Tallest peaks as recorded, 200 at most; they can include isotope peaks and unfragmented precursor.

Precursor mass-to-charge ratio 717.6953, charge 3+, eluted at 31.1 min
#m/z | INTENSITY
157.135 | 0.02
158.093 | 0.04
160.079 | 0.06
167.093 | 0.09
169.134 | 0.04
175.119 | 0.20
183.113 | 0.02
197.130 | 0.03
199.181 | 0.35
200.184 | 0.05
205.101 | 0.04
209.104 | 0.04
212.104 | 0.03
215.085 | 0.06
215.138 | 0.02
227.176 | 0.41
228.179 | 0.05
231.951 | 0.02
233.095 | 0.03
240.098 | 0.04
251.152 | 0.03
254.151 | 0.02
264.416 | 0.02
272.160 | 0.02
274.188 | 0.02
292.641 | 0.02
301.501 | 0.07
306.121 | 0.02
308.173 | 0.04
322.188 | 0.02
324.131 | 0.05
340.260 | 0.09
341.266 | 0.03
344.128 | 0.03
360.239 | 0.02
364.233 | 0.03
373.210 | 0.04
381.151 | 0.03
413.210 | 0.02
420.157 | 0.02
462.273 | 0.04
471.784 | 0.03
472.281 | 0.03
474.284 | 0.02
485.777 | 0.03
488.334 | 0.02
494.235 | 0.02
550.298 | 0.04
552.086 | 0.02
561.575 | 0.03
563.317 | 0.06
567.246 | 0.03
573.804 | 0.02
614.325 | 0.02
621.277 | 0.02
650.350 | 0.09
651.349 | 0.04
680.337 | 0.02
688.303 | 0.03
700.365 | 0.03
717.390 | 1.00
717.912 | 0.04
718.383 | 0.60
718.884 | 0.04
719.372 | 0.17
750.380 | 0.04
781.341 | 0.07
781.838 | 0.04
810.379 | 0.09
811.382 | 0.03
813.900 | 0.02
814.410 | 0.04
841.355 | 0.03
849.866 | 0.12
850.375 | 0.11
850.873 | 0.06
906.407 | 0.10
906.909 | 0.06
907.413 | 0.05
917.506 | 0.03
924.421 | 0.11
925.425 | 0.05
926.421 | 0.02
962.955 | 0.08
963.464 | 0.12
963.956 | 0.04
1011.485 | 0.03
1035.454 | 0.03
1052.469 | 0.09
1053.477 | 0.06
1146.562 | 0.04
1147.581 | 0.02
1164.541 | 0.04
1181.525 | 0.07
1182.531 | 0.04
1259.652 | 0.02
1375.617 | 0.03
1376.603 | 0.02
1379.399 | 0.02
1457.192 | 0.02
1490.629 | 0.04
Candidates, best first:
1) LLILHADH[Carbamidomethyl]EQNC[Carbamidomethyl]STSTVR - 0.90
Elemental formula: C89H147N29O31S; Error: +4.7 ppm; Protein: Citrate synthase (OGH68_12335, A0ABY6I8L1); Residues: 223-240; Organism: Streptomyces peucetius; Measured neutral mass: 2150.064 Da
Identified fragments: 158.093 is y1-NH3, 175.119 is y1, 199.181 is a2, 200.184 is a2 13C, 209.104 is internal HA, 227.176 is b2, 228.179 is b2 13C, 251.152 is internal LH, 274.188 is y2, 306.121 is internal H[Carbamidomethyl]E-H2O, 322.188 is internal LHA, 324.131 is internal H[Carbamidomethyl]E, 340.260 is b3, 341.266 is b3 13C, 364.233 is internal ILH, 381.151 is internal ADH[Carbamidomethyl], 462.273 is y4, 485.777 is b8 2+, 550.298 is b9 2+, 563.317 is y5, 614.325 is b10 2+, 650.350 is y6, 651.349 is y6 13C, 688.303 is y11 2+, 781.341 is y13 2+, 781.838 is y13 2+ 13C, 810.379 is y7, 811.382 is y7 13C, 841.355 is y14-NH3 2+, 849.866 is y14 2+, 850.375 is y14 2+ 13C, 850.873 is y14 2+ 13C2, 906.407 is y15 2+, 906.909 is y15 2+ 13C, 907.413 is y15 2+ 13C2, 924.421 is y8, 925.425 is y8 13C, 926.421 is y8 13C2, 962.955 is y16 2+, 963.464 is y16 2+ 13C, 1035.454 is y9-NH3, 1052.469 is y9, 1053.477 is y9 13C, 1181.525 is y10, 1182.531 is y10 13C, 1375.617 is y11, 1490.629 is y12

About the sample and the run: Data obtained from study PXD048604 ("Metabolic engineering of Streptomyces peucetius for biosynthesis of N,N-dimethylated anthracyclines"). The sample material stems from Streptomyces peucetius subsp. caesius. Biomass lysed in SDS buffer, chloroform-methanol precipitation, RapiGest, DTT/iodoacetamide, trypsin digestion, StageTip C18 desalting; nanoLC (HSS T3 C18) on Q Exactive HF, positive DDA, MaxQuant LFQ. The proteins had been digested by trypsin. The instrument in this experiment was Q Exactive HF; ions were fragmented by HCD.